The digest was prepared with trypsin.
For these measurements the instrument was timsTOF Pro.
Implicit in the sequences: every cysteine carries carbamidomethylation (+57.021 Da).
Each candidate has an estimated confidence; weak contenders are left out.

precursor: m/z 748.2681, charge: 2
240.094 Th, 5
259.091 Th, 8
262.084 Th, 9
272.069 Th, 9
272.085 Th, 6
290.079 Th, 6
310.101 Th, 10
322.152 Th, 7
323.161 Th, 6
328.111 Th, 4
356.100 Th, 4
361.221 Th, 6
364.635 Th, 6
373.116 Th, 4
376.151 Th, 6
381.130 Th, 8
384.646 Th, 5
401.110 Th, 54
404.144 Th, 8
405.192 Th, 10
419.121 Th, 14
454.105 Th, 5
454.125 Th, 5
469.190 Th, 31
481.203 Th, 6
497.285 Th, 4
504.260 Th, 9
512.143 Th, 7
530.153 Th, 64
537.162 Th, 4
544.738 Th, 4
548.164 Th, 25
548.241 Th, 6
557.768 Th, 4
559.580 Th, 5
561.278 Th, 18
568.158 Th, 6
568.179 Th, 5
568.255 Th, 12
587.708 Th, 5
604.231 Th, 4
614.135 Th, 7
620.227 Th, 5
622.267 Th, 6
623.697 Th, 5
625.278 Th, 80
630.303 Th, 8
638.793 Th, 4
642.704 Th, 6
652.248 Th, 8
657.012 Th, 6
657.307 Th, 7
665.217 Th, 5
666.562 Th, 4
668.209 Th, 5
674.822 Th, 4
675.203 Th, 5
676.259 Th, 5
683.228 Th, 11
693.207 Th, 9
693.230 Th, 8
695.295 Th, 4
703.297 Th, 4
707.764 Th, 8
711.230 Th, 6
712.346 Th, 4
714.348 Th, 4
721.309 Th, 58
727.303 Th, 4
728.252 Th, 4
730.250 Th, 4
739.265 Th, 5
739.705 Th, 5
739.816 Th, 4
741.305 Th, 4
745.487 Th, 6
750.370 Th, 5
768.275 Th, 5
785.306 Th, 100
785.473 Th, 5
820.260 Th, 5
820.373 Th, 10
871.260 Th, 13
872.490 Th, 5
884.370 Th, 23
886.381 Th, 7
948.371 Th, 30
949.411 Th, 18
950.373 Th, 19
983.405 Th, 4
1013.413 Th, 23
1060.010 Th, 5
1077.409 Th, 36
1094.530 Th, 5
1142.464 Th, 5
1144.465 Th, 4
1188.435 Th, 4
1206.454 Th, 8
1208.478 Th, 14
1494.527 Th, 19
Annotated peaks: 322.152 y2 +M[Oxidation]R, 469.190 y3 +M[Oxidation], 568.255 y4 +V, 625.278 y5 +G, 785.306 y6 +C, 948.371 y7 +Y, 1077.409 y8 +E, 1206.454 y9 +E, 290.079 b2 +EC, 419.121 b3 +E, 548.164 b4 +E, 711.230 b5 +Y, 871.260 b6 +C, 405.192 y3-CH4SO, 504.260 y4-CH4SO, 561.278 y5-CH4SO, 721.309 y6-CH4SO, 768.275 y6-NH3, 384.646 y6-NH3++, 884.370 y7-CH4SO, 1013.413 y8-CH4SO, 1142.464 y9-CH4SO, 1188.435 y9-H2O, 272.069 b2-H2O, 401.110 b3-H2O, 530.153 b4-H2O, 262.084 a2, 683.228 a5, 739.265 precursor-H2O++, 259.091 int EE
Interpretation: ECEEYCGVM[Oxidation]M[Oxidation]R (99%)
Mods: oxidation on M9 and oxidation on M10 | Molecular formula: C57H90N16O23S4 | Calculated mass: 1494.5248 Da | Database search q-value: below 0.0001 | Neutral mass: 1494.522 Da